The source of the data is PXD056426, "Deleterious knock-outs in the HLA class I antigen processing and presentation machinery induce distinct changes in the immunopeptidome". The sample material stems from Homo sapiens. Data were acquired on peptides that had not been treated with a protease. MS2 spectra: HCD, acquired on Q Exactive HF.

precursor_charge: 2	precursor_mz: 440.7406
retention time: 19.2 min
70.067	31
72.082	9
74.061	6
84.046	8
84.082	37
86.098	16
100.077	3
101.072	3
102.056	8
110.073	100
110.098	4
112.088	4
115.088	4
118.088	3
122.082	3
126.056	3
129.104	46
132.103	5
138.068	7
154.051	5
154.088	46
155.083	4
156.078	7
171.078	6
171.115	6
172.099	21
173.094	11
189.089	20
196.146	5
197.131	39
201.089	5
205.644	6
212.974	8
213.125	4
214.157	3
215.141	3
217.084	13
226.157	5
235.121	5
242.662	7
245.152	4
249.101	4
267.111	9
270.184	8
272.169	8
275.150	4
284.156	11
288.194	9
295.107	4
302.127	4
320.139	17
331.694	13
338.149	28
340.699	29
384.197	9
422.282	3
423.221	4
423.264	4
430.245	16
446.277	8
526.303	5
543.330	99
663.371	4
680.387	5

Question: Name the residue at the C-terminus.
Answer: It is leucine or isoleucine (L/I).

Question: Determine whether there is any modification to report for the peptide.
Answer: No modifications to list.

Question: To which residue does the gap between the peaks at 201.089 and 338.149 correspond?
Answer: The peaks are 137.060 apart, matching histidine (H) with residue mass 137.059.

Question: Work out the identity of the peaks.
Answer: immonium P = 70.067 | immonium T = 74.061 | immonium E-H2O = 84.046 | immonium L/I = 86.098 | immonium E = 102.056 | immonium H = 110.073 | immonium R-NH3 = 112.088 | y1 = 132.103 | internal PG = 155.083 | a2 = 173.094 | b2 = 201.089 | internal HP = 235.121 | internal EH-H2O = 249.101 | internal EH = 267.111 | y5(2+) = 272.169 | b3-H2O = 320.139 | y6-H2O(2+) = 331.694 | b3 = 338.149 | y6(2+) = 340.699 | y4 = 446.277 | y5-NH3 = 526.303 | y5 = 543.330 | y6 = 680.387

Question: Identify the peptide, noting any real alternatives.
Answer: AEHPGTRL, probability 85%; AEHPLSRA, probability 10%
Another sequence also explains some of the peaks.

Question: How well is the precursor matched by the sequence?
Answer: The calculated m/z comes out at 440.7354, for an error of +11.8 ppm.

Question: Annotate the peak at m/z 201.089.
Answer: At m/z 201.089: b2, corresponding to the first 2 residues (AE), charge 1+.

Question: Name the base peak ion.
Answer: That's immonium H at m/z 110.073, in other words the immonium ion of histidine.

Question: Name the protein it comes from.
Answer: DNA topoisomerase 2-binding protein 1 (TOPBP1, Q92547), residues 763 to 770.